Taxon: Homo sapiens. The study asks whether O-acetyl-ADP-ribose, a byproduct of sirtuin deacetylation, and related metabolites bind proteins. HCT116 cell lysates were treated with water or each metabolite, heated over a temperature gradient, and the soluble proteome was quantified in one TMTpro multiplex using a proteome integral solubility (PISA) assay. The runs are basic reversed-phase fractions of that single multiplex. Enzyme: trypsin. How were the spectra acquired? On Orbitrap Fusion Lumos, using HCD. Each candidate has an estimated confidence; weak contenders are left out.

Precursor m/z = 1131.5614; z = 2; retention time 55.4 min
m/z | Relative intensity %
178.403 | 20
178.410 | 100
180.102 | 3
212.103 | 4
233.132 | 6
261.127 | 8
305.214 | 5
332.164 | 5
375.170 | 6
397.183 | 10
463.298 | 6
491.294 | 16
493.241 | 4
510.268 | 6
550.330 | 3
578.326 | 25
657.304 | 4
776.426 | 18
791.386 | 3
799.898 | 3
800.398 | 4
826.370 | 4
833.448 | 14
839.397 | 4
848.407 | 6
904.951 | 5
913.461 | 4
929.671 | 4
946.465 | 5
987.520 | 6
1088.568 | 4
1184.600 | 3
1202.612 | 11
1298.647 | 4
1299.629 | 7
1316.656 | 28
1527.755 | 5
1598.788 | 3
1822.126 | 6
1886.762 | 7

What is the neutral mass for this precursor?
Neutral mass = 2 × (m/z − 1.00728) = 2261.108 Da.

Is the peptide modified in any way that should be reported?
Yes, this peptide has a TMTpro tag on the N-terminus and oxidation on M16.

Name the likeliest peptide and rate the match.
(+304.21)-WSPTGPGTNNPNANLM(+15.99)LAS (prob. 0.99)

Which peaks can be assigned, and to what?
{"y9": 946.47, "b1": 491.29, "b2": 578.33, "b4": 776.43, "b5": 833.45, "b7": 987.52, "b8": 1088.57, "b9": 1202.61, "b10": 1316.66, "b12": 1527.76, "b13": 1598.79, "b9-H2O": 1184.60, "b10-H2O": 1298.65, "b10-NH3": 1299.63, "a1": 463.30, "a2": 550.33, "int. NP": 212.10, "int. LM(+15.99)-CO": 233.13, "int. LM(+15.99)": 261.13, "int. M(+15.99)LA": 332.16, "int. NLM(+15.99)": 375.17, "int. NPNA": 397.18, "int. PNANL": 510.27, "int. PNANLM(+15.99)": 657.30, "intact tag": 305.21}

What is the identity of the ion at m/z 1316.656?
The peak at m/z 1316.656 is assigned to b10, which represents the first 10 residues (WSPTGPGTNN), charge 1+.

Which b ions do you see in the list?
b1, b2, b4, b5, b7, b8, b9, b10, b12 and b13.

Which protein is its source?
F-box-like/WD repeat-containing protein TBL1XR1 (TBL1XR1, Q9BZK7), residues 399 to 417.

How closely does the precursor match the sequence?
Using the theoretical m/z of 1131.5608, one obtains an error of +0.5 ppm.